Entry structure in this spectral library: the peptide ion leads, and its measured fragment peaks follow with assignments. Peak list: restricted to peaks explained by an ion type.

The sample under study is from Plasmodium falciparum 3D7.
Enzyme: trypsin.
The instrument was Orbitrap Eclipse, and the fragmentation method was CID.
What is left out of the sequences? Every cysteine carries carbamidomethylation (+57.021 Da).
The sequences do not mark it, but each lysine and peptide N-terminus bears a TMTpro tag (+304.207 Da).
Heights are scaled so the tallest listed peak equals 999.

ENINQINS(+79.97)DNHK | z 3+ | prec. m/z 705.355
• 1130.616 → 419 [b7]
• 1016.573 → 626 [b6]
• 1000.518 → 497 [y6-H3PO4]
• 903.489 → 567 [b5]
• 783.390 → 432 [b11-H3PO4²⁺]
• 775.430 → 338 [b4]
• 588.381 → 298 [y2]
• 548.301 → 397 [b2]
• 500.762 → 540 [y6-H3PO4²⁺]
• 451.321 → 999 [y1]
• 443.739 → 467 [y5-H3PO4²⁺]
• 351.715 → 274 [y3²⁺]
Assignment confidence: near certain

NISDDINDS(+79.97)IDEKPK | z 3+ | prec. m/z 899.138
• 1489.715 → 282 [b11-H3PO4 M+1]
• 1488.712 → 190 [b11-H3PO4]
• 1261.611 → 150 [b9-H3PO4 M+1]
• 1260.605 → 149 [b9-H3PO4]
• 1191.582 → 393 [b8]
• 1074.527 → 178 [b13²⁺]
• 1026.034 → 785 [b13-H3PO4²⁺ M+1]
• 1025.534 → 329 [b13-H3PO4²⁺]
• 962.512 → 148 [b6]
• 849.428 → 512 [b5]
• 753.420 → 203 [y7²⁺ M+1]
• 752.919 → 174 [y7²⁺]
• 734.401 → 406 [b4]
• 704.430 → 332 [y7-H3PO4²⁺ M+1]
• 703.930 → 321 [y7-H3PO4²⁺]
• 669.919 → 174 [y6²⁺ M+1]
• 669.419 → 152 [y6²⁺]
• 613.378 → 172 [y5²⁺ M+1]
• 612.877 → 156 [y5²⁺]
• 555.363 → 634 [y4²⁺]
• 548.373 → 999 [y2]
• 546.357 → 202 [y4-H2O²⁺]
• 490.841 → 203 [y3²⁺]
• 451.320 → 204 [y1]
• 419.258 → 144 [b1]
Assignment confidence: near certain

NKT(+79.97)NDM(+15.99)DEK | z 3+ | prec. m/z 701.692
• 1071.495 → 93 [y6]
• 842.425 → 187 [y4]
• 778.424 → 59 [y4-CH4SO]
• 762.356 → 113 [b7²⁺]
• 713.368 → 100 [b7-H3PO4²⁺]
• 680.359 → 999 [precursor-CH4SO³⁺]
• 631.326 → 254 [b5²⁺]
• 582.337 → 208 [b5-H3PO4²⁺]
• 580.362 → 210 [y2]
• 524.824 → 57 [b4-H3PO4²⁺]
• 467.802 → 245 [b3-H3PO4²⁺]
• 451.320 → 60 [y1]
Assignment confidence: near certain